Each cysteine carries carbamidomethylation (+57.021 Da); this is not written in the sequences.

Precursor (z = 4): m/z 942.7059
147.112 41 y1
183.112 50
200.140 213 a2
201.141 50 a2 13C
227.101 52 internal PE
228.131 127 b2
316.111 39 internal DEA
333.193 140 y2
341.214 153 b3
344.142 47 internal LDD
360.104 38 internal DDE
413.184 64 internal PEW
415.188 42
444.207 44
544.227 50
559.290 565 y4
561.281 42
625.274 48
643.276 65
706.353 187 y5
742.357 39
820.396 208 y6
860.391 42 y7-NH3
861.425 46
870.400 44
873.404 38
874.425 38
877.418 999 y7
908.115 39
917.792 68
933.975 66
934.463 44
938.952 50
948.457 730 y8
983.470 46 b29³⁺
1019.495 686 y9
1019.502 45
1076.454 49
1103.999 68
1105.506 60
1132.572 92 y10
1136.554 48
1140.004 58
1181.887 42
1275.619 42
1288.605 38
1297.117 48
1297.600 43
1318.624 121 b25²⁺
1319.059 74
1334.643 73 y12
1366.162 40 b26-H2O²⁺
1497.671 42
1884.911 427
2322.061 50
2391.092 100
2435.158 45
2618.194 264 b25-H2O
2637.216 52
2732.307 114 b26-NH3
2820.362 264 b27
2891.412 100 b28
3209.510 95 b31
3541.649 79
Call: NLLDDEAVLVGGANHSHATQDLYDSIAAGNFPEWK - 0.90
Elemental formula: C166H247N45O56 | Matched intensity: 72% | Cleavages seen: 12 of 34 | Measured neutral mass: 3766.794 Da | Residues whose order the peaks leave open: N1-L2, D4-Y23, D24-S25, P32-E33

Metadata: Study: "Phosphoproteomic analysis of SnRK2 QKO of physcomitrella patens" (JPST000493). The sample: organism: Physcomitrella patens. The protease used was trypsin. Analysis was carried out on TripleTOF 5600.